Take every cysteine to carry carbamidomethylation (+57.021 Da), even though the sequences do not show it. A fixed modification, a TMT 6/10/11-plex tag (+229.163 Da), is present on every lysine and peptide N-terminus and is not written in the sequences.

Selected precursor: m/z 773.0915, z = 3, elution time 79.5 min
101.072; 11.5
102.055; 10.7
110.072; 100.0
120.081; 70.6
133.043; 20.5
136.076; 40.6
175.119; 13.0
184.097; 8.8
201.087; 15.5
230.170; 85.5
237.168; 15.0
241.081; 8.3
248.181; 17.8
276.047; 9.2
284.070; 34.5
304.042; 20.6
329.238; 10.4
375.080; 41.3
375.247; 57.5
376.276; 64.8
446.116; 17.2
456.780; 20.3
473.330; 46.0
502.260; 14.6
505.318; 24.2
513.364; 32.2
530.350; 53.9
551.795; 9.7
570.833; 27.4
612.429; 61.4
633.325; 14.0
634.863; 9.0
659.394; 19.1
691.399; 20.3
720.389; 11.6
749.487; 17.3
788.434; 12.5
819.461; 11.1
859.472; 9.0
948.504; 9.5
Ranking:
- VIAVHYLDQTEQWEK (prob. 99%)
PTMs: only the fixed ones
Calculated mass: 2316.2520 Da
Cleavages seen: 12 of 14
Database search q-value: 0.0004
Source protein: Complement C3 (C3, A0ABI8ASK7)
Residues: 1023-1037
Precursor neutral mass: 2316.253 Da
Specificity: one end was not made by the enzyme
Order taken from the database: I2-A3, L7-D8
Assigned peaks:
ion	m/z
y1 +K	376.276
y2 +E	505.318
y3 +W	691.399
y4 +Q	819.461
y5 +E	948.504
b1 +V	329.238
b3 +IA	513.364
b4 +V	612.429
b5 +H	749.487
b5 2+	375.247
b6 2+ +Y	456.780
b8 2+ +LD	570.833
b9 2+ +Q	634.863
immonium Q	101.072
immonium E	102.055
immonium H	110.072
immonium Y	136.076
whole tag	230.170

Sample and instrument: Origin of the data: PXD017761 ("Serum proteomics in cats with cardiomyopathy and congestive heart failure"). The sample is from Felis catus. The peptides come from proteins digested with trypsin. The instrument was Q Exactive.